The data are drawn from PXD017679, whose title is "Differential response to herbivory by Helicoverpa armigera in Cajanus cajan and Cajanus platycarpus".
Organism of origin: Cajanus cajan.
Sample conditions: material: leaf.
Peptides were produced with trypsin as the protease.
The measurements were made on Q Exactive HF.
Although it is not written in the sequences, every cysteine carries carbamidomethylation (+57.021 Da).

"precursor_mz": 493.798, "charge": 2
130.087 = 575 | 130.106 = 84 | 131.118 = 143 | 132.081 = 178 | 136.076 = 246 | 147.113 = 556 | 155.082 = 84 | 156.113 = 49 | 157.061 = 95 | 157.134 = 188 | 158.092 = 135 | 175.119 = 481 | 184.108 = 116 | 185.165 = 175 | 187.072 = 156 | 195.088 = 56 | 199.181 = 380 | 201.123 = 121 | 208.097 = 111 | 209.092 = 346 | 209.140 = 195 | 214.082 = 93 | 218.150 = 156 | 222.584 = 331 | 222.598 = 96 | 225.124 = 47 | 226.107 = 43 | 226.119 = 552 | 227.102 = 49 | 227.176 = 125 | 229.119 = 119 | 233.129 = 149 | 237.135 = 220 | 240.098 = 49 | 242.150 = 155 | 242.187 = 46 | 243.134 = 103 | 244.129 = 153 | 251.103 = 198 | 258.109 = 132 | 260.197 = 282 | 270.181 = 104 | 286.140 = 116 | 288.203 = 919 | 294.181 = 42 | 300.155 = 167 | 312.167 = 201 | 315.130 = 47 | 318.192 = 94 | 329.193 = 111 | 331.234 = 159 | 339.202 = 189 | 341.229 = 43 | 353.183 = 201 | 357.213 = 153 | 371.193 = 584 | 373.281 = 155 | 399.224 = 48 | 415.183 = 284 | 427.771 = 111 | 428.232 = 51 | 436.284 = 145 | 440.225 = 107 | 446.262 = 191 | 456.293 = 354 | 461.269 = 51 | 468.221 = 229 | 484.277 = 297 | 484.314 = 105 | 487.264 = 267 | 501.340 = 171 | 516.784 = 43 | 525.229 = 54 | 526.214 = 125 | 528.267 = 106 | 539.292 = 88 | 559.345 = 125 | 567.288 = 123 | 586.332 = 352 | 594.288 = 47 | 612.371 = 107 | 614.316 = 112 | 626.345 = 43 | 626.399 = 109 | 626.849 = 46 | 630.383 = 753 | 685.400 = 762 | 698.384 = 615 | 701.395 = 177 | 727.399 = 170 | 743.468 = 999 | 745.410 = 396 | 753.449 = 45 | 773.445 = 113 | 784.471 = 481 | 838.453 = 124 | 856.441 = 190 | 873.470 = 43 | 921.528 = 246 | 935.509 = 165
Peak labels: 147.113 (y1), 260.197 (y2), 373.281 (y3), 501.340 (y4), 630.383 (y5), 743.468 (y6), 436.284 (y7^2), 244.129 (b2), 357.213 (b3), 614.316 (b5), 727.399 (b6), 130.087 (y1-17), 242.187 (y2-18), 484.314 (y4-17), 612.371 (y5-18), 427.771 (y7-17^2), 226.119 (b2-18), 227.102 (b2-17), 339.202 (b3-18), 353.183 (int LEQ-18), 371.193 (int LEQ), 484.277 (int LEQL)
First choice: DKLEQLLK (confidence 99%)
Calculated mass: 985.5808 Da
Intensity explained: 32%
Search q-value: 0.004
From protein: Sucrose-phosphate synthase (KK1_033491, A0A151RQZ6)
Residues: 343-350
Neutral mass: 985.581 Da
Stretches of unproven order: none
Probable second peptide in the scan: ILSSGVHVVVGTPGR/3 at m/z 493.29, with 175.119 (y1), 227.176 (b2), 329.193 (y3), 487.264 (y5), 586.332 (y6), 685.400 (y7), 784.471 (y8), 921.528 (y9)